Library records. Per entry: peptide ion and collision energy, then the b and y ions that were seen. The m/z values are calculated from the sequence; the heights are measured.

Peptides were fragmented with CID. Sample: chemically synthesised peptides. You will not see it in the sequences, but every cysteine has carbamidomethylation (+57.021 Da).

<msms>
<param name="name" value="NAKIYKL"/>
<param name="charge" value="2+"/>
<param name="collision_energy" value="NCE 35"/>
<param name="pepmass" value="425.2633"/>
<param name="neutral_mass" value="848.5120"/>
<productMz>132.102 186.087 260.197 314.182 332.723 359.716 368.242 427.266 536.344 590.330 664.439 718.425 735.476</productMz>
<I>0.10 0.15 0.18 0.08 0.24 0.31 1.00 0.01 0.45 0.48 0.43 0.25 0.11</I>
<annotation>"y1" "b2" "y2" "b3" "y5++" "b6++" "y6++" "b4" "y4" "b5" "y5" "b6" "y6"</annotation>
</msms>

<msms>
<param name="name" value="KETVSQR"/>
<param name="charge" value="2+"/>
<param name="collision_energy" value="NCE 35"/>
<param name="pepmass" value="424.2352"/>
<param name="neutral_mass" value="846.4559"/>
<productMz>175.119 258.145 303.178 359.193 390.210 458.261 489.278 590.326 719.368</productMz>
<I>0.07 0.09 0.05 0.05 0.21 0.05 0.16 0.93 1.00</I>
<annotation>"y1" "b2" "y2" "b3" "y3" "b4" "y4" "y5" "y6"</annotation>
</msms>

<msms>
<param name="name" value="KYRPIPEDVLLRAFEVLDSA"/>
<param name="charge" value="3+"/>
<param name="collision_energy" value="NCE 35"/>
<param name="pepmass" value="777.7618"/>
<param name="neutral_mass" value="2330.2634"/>
<productMz>292.114 405.198 500.267 504.266 549.801 606.343 633.309 662.885 740.935 849.988 851.415 914.509 964.044 1007.516 1020.560 1078.099 1102.092 1121.615</productMz>
<I>0.03 0.03 0.01 0.03 0.02 0.02 0.04 0.02 0.07 0.24 0.08 0.42 1.00 0.02 0.81 0.50 0.02 0.02</I>
<annotation>"y3" "y4" "b8++" "y5" "b9++" "b10++" "y6" "b11++" "b12++" "b14++" "y8" "b15++" "b16++" "y9" "y18++" "b18++" "y19++" "b19++"</annotation>
</msms>

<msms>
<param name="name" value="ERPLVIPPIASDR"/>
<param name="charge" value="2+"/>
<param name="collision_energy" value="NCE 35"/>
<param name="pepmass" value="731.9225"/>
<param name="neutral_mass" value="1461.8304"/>
<productMz>286.151 403.250 448.215 451.777 496.288 589.351 595.356 658.352 667.401 708.440 755.405 868.489 967.557 1015.630 1080.641 1086.667 1177.694 1288.726</productMz>
<I>0.16 0.01 0.02 0.02 0.02 0.02 0.05 0.11 1.00 0.23 0.34 0.14 0.07 0.04 0.02 0.04 0.99 0.35</I>
<annotation>"b2" "b7++" "y4" "b8++" "b4" "y11++" "b5" "y6" "y12++" "b6" "y7" "y8" "y9" "b9" "y10" "b10" "y11" "b12"</annotation>
</msms>

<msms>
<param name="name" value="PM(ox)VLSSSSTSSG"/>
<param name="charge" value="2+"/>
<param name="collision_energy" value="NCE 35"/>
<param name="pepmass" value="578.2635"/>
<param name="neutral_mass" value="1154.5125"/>
<productMz>245.095 250.103 344.164 351.151 438.183 457.248 525.215 544.280 612.247 631.312 699.279 718.344 805.376 812.363 906.424 911.432 993.456</productMz>
<I>0.07 0.14 0.25 0.21 0.43 1.00 0.82 0.57 0.50 0.61 1.00 0.46 0.36 0.36 0.50 0.04 0.61</I>
<annotation>"b2" "y3" "b3" "y4" "y5" "b4" "y6" "b5" "y7" "b6" "y8" "b7" "b8" "y9" "b9" "y10" "b10"</annotation>
</msms>

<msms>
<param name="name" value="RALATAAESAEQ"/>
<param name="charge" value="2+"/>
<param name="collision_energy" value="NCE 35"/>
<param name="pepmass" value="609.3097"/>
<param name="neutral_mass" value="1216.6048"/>
<productMz>228.146 276.119 341.230 347.156 392.719 412.267 434.188 436.235 471.754 513.314 536.275 563.231 584.352 634.268 655.389 705.305 784.431 806.353 871.463 877.390 942.500 990.474 1071.543</productMz>
<I>0.01 0.14 0.07 0.07 0.02 0.15 0.28 0.04 0.07 0.16 0.38 0.24 0.22 0.16 0.38 0.12 0.67 0.12 0.23 0.06 0.72 0.02 1.00</I>
<annotation>"b2" "y2" "b3" "y3" "b8++" "b4" "y4" "b9++" "b10++" "b5" "b11++" "y5" "b6" "y6" "b7" "y7" "b8" "y8" "b9" "y9" "b10" "y10" "b11"</annotation>
</msms>

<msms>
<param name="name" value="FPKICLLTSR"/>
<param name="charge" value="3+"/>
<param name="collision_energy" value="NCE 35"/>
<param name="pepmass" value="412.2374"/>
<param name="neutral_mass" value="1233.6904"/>
<productMz>175.119 182.103 238.645 245.128 262.151 295.187 323.673 363.199 373.223 375.202 380.215 436.757 476.283 486.307 487.281 495.792 544.318 589.367 646.338 759.422 862.482</productMz>
<I>0.01 0.02 0.06 0.02 0.09 0.02 0.14 1.00 0.02 0.02 0.33 0.35 0.42 0.04 0.05 0.14 0.65 0.07 0.09 0.19 0.01</I>
<annotation>"y1" "y3++" "y4++" "b2" "y2" "y5++" "b5++" "y3" "b3" "y6++" "b6++" "b7++" "y4" "b4" "b8++" "y8++" "y9++" "y5" "b5" "b6" "y7"</annotation>
</msms>